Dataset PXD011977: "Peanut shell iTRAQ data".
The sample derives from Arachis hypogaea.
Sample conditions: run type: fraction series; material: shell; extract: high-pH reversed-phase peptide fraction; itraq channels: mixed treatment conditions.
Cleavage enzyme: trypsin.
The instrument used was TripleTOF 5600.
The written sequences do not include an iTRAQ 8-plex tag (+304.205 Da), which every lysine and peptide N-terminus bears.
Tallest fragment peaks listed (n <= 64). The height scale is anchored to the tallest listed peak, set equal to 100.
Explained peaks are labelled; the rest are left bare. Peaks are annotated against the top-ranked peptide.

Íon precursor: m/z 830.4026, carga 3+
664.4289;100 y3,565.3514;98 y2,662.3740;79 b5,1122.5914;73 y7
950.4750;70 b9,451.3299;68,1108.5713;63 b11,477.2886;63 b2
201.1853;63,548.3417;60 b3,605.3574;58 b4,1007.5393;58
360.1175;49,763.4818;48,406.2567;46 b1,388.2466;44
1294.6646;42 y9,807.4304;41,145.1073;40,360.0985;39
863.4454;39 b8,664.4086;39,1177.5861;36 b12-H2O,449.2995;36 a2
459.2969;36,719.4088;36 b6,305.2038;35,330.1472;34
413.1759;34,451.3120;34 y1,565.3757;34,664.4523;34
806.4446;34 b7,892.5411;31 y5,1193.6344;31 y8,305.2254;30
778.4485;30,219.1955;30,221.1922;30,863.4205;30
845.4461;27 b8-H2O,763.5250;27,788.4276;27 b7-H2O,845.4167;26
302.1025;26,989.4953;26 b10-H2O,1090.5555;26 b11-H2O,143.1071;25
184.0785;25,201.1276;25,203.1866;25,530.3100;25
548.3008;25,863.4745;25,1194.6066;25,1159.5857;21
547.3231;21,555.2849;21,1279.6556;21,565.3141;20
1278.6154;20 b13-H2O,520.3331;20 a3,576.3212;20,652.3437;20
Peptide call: TAAGGGSGSGTSTAN[Deamidated]DEVVNK (prob. 0.95)
PTMs: deamidation on N15
Mass error: -25.8 ppm
Cleavages seen: 17 of 20
Species: Arachis hypogaea
Observed mass: 2488.186 Da
Order not fixed by the main ion series: G10-T11, N15-D16, E17-V18